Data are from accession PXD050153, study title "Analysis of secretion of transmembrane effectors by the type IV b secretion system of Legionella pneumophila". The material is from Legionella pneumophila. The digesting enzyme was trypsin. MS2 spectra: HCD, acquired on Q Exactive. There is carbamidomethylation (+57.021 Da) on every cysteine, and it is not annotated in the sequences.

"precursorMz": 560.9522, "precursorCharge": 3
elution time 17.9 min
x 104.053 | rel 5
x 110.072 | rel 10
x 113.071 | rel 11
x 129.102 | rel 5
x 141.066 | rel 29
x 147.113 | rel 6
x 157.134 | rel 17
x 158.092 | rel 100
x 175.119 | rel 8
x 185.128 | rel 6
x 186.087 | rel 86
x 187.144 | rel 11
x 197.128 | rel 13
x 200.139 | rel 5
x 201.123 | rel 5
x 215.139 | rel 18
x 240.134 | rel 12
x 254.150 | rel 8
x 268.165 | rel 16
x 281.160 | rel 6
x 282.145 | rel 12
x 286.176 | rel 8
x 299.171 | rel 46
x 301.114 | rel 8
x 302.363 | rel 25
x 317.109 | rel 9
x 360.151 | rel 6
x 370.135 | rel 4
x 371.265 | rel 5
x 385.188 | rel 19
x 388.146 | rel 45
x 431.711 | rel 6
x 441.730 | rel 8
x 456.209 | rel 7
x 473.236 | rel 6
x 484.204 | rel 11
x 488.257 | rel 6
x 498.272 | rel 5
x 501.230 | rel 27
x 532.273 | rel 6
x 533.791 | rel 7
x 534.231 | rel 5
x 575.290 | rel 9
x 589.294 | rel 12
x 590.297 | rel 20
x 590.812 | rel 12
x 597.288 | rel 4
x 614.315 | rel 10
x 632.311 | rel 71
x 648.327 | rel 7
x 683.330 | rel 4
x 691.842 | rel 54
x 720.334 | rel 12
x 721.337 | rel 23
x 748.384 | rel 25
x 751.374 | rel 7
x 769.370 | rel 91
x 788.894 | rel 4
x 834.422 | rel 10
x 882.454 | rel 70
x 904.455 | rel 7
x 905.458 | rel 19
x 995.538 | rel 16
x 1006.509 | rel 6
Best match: NAISDNAIIHGSAQNR (confidence 99%)
Monoisotopic mass: 1679.8339 Da
Intensity explained: 70%
Residues the ladder does not order: N1-A2, A13-N15
Fragment matches:
x 104.053 | rel 5 | annotation ?
x 110.072 | rel 10 | annotation imm. H
x 113.071 | rel 11 | annotation ?
x 129.102 | rel 5 | annotation ?
x 141.066 | rel 29 | annotation ?
x 147.113 | rel 6 | annotation ?
x 157.134 | rel 17 | annotation int. AI-28
x 158.092 | rel 100 | annotation a(2)
x 175.119 | rel 8 | annotation y(1)
x 185.128 | rel 6 | annotation int. AI
x 186.087 | rel 86 | annotation b(2)
x 187.144 | rel 11 | annotation ?
x 197.128 | rel 13 | annotation ?
x 200.139 | rel 5 | annotation ?
x 201.123 | rel 5 | annotation int. IS
x 215.139 | rel 18 | annotation ?
x 240.134 | rel 12 | annotation ?
x 254.150 | rel 8 | annotation ?
x 268.165 | rel 16 | annotation ?
x 281.160 | rel 6 | annotation b(3)-18
x 282.145 | rel 12 | annotation b(3)-17
x 286.176 | rel 8 | annotation ?
x 299.171 | rel 46 | annotation b(3)
x 301.114 | rel 8 | annotation int. DNA
x 302.363 | rel 25 | annotation ?
x 317.109 | rel 9 | annotation int. SDN
x 360.151 | rel 6 | annotation ?
x 370.135 | rel 4 | annotation ?
x 371.265 | rel 5 | annotation ?
x 385.188 | rel 19 | annotation y(7)^2
x 388.146 | rel 45 | annotation int. SDNA
x 431.711 | rel 6 | annotation ?
x 441.730 | rel 8 | annotation y(8)^2
x 456.209 | rel 7 | annotation ?
x 473.236 | rel 6 | annotation a(5)
x 484.204 | rel 11 | annotation b(5)-17
x 488.257 | rel 6 | annotation y(4)
x 498.272 | rel 5 | annotation y(9)^2
x 501.230 | rel 27 | annotation b(5)
x 532.273 | rel 6 | annotation ?
x 533.791 | rel 7 | annotation y(10)^2
x 534.231 | rel 5 | annotation ?
x 575.290 | rel 9 | annotation y(5)
x 589.294 | rel 12 | annotation ?
x 590.297 | rel 20 | annotation ?
x 590.812 | rel 12 | annotation y(11)^2
x 597.288 | rel 4 | annotation ?
x 614.315 | rel 10 | annotation ?
x 632.311 | rel 71 | annotation y(6)
x 648.327 | rel 7 | annotation y(12)^2
x 683.330 | rel 4 | annotation y(13)-17^2
x 691.842 | rel 54 | annotation y(13)^2
x 720.334 | rel 12 | annotation ?
x 721.337 | rel 23 | annotation ?
x 748.384 | rel 25 | annotation y(14)^2
x 751.374 | rel 7 | annotation ?
x 769.370 | rel 91 | annotation y(7)
x 788.894 | rel 4 | annotation ?
x 834.422 | rel 10 | annotation ?
x 882.454 | rel 70 | annotation y(8)
x 904.455 | rel 7 | annotation ?
x 905.458 | rel 19 | annotation ?
x 995.538 | rel 16 | annotation y(9)
x 1006.509 | rel 6 | annotation ?
Probably co-isolated: ITAIMGPSGSGK (2+), giving 147.113 (y(1)), 215.139 (b(2)), 286.176 (b(3)), 532.273 (y(6)), 589.294 (y(7)), 720.334 (y(8)), 904.455 (y(10))